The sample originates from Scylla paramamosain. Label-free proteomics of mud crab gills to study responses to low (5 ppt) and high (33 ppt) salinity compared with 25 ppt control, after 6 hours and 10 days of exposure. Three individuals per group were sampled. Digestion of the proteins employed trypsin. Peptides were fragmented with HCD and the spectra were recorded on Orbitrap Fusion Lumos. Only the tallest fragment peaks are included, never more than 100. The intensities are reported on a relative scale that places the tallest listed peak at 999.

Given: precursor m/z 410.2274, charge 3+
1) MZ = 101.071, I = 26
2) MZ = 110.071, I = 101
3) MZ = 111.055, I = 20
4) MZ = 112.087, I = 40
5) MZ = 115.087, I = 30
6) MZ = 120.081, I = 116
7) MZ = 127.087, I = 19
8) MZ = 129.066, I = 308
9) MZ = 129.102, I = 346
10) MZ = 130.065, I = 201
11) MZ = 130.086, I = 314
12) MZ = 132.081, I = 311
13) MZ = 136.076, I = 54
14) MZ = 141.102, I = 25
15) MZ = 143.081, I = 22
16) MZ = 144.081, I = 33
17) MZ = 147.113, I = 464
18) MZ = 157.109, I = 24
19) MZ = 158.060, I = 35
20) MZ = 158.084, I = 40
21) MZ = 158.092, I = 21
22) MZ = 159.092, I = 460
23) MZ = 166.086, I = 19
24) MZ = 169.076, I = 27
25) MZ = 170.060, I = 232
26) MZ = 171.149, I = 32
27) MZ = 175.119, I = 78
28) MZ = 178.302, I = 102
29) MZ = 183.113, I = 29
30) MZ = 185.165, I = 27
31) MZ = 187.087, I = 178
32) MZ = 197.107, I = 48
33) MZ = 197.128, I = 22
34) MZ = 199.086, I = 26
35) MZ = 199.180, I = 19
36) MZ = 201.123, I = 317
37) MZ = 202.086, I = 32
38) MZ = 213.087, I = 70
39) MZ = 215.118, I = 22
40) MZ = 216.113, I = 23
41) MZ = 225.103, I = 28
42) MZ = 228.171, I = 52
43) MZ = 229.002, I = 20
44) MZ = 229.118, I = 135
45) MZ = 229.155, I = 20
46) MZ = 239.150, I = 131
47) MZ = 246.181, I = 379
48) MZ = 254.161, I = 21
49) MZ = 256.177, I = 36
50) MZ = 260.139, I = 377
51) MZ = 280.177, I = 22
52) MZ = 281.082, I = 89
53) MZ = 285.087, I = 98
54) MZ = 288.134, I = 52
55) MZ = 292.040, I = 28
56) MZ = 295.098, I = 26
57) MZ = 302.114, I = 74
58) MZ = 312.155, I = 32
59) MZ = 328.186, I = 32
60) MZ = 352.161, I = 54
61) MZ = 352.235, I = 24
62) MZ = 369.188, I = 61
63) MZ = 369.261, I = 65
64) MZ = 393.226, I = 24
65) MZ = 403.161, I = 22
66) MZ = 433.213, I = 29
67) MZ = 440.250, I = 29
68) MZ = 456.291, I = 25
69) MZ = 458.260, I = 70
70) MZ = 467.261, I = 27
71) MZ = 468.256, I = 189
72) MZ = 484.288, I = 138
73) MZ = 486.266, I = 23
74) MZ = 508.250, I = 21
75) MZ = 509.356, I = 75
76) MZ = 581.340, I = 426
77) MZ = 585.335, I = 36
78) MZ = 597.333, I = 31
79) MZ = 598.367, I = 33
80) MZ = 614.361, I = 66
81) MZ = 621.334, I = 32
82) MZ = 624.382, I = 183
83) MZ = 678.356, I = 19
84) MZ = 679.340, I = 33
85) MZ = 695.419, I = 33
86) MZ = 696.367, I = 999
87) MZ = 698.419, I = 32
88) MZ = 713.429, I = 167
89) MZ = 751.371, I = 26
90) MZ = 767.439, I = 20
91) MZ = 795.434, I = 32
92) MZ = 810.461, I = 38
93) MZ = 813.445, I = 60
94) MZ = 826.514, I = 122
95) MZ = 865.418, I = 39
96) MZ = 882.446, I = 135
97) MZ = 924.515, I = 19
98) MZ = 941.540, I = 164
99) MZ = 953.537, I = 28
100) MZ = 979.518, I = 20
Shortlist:
1) TWDLVRPDVK: almost certain
PTMs: none
Molecular formula: C56H89N15O16
Calculated mass: 1227.6612 Da
Intensity explained: 39%
Backbone bonds with an ion: 7 of 9
Protein: Globin domain-containing protein (O3P69_006934, A0AAW0U1K1)
Protein's organism: Scylla paramamosain
Neutral mass: 1227.660 Da
Order not fixed by the main ion series: T1-W2, P7-D8
Ions assigned: 112.087 [imm R-17] | 129.102 [y1-18] | 130.086 [y1-17] | 147.113 [y1] | 159.092 [imm W] | 228.171 [y2-18] | 229.155 [y2-17] | 246.181 [y2] | 260.139 [a2] | 288.134 [b2] | 312.155 [int. PDV] | 328.186 [int. DLV] | 369.188 [int. RPD] | 369.261 [int. LVR] | 403.161 [b3] | 440.250 [y4-18] | 458.260 [y4] | 468.256 [int. VRPD] | 484.288 [int. DLVR] | 597.333 [y5-17] | 614.361 [y5] | 695.419 [y6-18] | 713.429 [y6] | 826.514 [y7] | 924.515 [y8-17] | 941.540 [y8]